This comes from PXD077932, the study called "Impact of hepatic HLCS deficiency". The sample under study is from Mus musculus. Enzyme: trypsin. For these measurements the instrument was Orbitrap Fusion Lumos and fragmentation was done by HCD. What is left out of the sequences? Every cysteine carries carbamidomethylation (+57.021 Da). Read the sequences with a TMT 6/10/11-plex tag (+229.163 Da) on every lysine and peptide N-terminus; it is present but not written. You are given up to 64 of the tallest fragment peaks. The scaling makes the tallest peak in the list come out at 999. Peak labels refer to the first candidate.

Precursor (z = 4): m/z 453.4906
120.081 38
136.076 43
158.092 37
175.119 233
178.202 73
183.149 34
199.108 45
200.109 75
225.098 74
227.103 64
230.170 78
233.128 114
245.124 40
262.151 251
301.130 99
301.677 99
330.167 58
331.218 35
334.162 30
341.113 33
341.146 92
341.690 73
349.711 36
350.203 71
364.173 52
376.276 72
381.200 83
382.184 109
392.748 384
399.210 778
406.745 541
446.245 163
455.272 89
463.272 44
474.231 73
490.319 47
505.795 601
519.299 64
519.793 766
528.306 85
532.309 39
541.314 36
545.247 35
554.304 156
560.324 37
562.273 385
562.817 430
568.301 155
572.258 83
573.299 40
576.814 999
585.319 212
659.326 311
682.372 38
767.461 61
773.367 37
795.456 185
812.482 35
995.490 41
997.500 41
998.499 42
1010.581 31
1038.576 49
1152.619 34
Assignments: 136.076 immonium Y; 158.092 y1-NH3; 175.119 y1; 199.108 internal PE-CO; 200.109 y3++; 225.098 internal HS; 227.103 internal PE; 230.170 whole tag; 245.124 y2-NH3; 262.151 y2; 301.130 internal YH; 301.677 b3++; 330.167 y5++; 331.218 b1; 341.146 internal PEN; 341.690 b4-NH3++; 350.203 b4++; 381.200 y3-H2O; 382.184 y3-NH3; 399.210 y3; 406.745 b5++; 446.245 b2; 455.272 b6++; 519.793 b7++; 545.247 y4-NH3; 562.273 y4; 568.301 b8-NH3++; 576.814 b8++; 585.319 b3-NH3; 659.326 y5; 682.372 b4-NH3; 773.367 y6; 795.456 b5-NH3; 812.482 b5; 1010.581 a7; 1038.576 b7; 1152.619 b8
Call: TDRPLPENPYHSR
Probability: 99%
Not ruled out: none
Molecular formula: C76[13C]4H124N23[15N]O24
Theoretical neutral mass: 1809.9325 Da
Mass error: +0.4 ppm
Cleavages seen: 12 of 12
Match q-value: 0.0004
Source protein: NADH dehydrogenase [ubiquinone] 1 alpha subcomplex subunit 8 (Ndufa8, Q9DCJ5)
Taxon: Mus musculus
Order taken from the database: none